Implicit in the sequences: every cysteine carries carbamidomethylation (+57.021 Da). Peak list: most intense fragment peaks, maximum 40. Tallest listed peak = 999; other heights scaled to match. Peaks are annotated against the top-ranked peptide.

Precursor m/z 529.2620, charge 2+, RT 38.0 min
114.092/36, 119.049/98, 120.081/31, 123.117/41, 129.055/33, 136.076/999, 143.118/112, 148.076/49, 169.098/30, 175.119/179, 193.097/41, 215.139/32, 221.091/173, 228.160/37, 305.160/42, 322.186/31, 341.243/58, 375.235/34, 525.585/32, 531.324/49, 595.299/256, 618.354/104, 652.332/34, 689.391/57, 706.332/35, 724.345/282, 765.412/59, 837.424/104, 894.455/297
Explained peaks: y1+ 175.119 | y2+ 322.186 | y4+ 595.299 | y5+ 724.345 | y6+ 837.424 | y7+ 894.455 | b2+ 221.091 | y2-NH3+ 305.160 | y5-H2O+ 706.332 | a2+ 193.097 | imm. F 120.081 | imm. Y 136.076
Possible peptides:
- YGLECLFR | 0.99
Mods: only the fixed ones; Molecular formula: C48H72N12O13S; Monoisotopic mass: 1056.5063 Da; Share of listed intensity explained: 73%; Backbone bonds with an ion: 6 of 7; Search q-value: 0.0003; Residues the ladder does not order: C5-L6

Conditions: Biological source: Homo sapiens. Conditions of this sample: strain: 5-8F nasopharyngeal carcinoma cell line; material: cell lysate; health: nasopharyngeal carcinoma; extract: anti-EphA2 co-immunoprecipitate, SDS-PAGE in-gel tryptic digest. Enzyme used for proteolysis: trypsin. Acquisition: HCD on Q Exactive.